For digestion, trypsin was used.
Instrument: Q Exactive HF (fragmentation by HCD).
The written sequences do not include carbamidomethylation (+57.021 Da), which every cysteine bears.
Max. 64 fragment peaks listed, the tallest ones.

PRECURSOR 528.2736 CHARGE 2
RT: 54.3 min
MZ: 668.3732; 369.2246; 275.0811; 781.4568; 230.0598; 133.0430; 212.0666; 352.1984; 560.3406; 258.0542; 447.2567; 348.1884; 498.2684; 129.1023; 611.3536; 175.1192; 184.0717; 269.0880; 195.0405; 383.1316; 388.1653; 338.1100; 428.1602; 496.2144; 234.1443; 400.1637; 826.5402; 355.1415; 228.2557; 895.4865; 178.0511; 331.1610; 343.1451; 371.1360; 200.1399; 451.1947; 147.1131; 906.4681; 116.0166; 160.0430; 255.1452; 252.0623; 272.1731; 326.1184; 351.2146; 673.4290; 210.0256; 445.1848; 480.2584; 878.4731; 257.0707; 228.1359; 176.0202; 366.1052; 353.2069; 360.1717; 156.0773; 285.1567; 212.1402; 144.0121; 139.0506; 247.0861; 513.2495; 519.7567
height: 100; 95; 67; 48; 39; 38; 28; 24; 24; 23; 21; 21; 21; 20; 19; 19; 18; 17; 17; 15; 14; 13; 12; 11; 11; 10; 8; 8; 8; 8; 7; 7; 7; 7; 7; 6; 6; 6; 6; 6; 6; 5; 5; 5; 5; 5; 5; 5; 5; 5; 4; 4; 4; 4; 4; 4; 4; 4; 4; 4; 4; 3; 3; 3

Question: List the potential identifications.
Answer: CNLGLEPPR (probable, 90%)

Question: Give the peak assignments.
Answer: 133.0430 = a_1, 175.1192 = y_1, 200.1399 = NL-CO internal, 228.1359 = NL internal, 247.0861 = a_2, 255.1452 = y_2-NH3, 257.0707 = b_2-H2O, 258.0542 = b_2-NH3, 272.1731 = y_2, 275.0811 = b_2, 285.1567 = NLG internal, 351.2146 = y_3-H2O, 352.1984 = y_3-NH3, 360.1717 = a_3, 369.2246 = y_3, 371.1360 = b_3-NH3, 388.1653 = b_3, 428.1602 = b_4-NH3, 445.1848 = b_4, 480.2584 = y_4-H2O, 498.2684 = y_4, 519.7567 = precursor-NH3++, 611.3536 = y_5, 668.3732 = y_6, 781.4568 = y_7, 878.4731 = y_8-NH3

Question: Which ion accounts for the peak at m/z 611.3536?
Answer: m/z 611.3536, ion y_5, the last 5 residues (LEPPR), charge 1+.

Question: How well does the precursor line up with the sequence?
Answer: By calculation the m/z is 528.2688, which means an error of +9.2 ppm.

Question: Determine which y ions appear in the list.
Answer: y1, y2, y3, y4, y5, y6 and y7.